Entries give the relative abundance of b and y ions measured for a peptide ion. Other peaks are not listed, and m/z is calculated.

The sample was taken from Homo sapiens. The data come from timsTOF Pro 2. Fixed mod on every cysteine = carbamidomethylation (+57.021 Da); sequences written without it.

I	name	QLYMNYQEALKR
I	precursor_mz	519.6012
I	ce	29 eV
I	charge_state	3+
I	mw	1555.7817
m/z | Height | ion
405.213 | 54 | b3+
416.298 | 39 | y3+
487.335 | 73 | y4+
511.275 | 80 | y8++
576.795 | 58 | y9++
616.378 | 100 | y5+
650.297 | 40 | b5+
744.436 | 74 | y6+
907.500 | 49 | y7+
1021.543 | 37 | y8+

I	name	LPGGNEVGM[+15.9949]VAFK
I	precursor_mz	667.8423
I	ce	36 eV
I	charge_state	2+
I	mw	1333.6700
m/z | Height | ion
211.144 | 11 | b2+
268.166 | 6 | b3+
294.181 | 11 | y2+
365.218 | 11 | y3+
439.230 | 10 | b5+
464.287 | 16 | y4+
568.273 | 11 | b6+
611.322 | 6 | y5+
667.341 | 8 | b7+
668.344 | 100 | y6+
724.362 | 6 | b8+
767.412 | 6 | y7+
871.398 | 11 | b9+
896.455 | 6 | y8+
970.466 | 6 | b10+
1010.498 | 8 | y9+
1041.503 | 9 | b11+
1067.519 | 5 | y10+
1124.541 | 13 | y11+
1221.593 | 4 | y12+

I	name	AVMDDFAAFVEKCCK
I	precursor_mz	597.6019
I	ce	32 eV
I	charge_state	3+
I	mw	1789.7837
m/z | Height | ion
307.143 | 37 | y2+
412.194 | 54 | y6++
417.180 | 29 | b4+
467.174 | 85 | y3+
521.246 | 67 | y8++
532.207 | 26 | b5+
556.765 | 47 | y9++
595.269 | 29 | y4+
630.299 | 57 | y10++
687.813 | 63 | y11++
724.312 | 55 | y5+
745.326 | 35 | y12++
750.313 | 48 | b7+
810.846 | 100 | y13++
821.350 | 30 | b8+
823.380 | 93 | y6+
860.381 | 38 | y14++
970.448 | 30 | y7+
1041.486 | 48 | y8+
1112.523 | 67 | y9+
1259.591 | 44 | y10+